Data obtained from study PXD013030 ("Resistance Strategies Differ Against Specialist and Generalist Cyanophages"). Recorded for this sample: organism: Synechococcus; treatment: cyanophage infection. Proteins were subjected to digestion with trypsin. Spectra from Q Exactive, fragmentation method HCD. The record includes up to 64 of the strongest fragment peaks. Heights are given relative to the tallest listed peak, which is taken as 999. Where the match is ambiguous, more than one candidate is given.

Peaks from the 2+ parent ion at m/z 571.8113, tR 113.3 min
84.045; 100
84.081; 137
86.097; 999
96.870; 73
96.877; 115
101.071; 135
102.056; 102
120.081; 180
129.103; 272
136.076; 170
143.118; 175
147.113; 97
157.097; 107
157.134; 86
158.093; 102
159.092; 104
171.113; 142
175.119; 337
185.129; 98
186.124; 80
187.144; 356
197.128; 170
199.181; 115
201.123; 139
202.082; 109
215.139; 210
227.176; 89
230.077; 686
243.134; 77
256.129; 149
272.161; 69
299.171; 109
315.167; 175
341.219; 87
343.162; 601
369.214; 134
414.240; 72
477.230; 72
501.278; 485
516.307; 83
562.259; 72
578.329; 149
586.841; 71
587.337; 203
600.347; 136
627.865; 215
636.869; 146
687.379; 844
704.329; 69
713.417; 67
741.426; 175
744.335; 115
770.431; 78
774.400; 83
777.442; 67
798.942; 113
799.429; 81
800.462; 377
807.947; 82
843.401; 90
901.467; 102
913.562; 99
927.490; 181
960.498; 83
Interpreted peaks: 175.119 (y1 +R); 501.278 (y5); 600.347 (y6 +V); 687.379 (y7 +S); 800.462 (y8 +I); 230.077 (b2 +[+57.0215]-GD); 343.162 (b3 +L); 158.093 (y1-NH3); 202.082 (a2); 315.167 (a3); 197.128 (int. VP); 199.181 (int. LI-CO); 201.123 (int. IS); 227.176 (int. LI); 86.097 (L/I immonium)
Peptide call: [+57.0215]-GDLISVPAGTR
Confidence in the match: likely, 65%
Runners-up: GD[+57.0215]LISVPAGTR, long shot, 5%; another sequence or form, long shot, 30%
The peaks do not settle the modification site.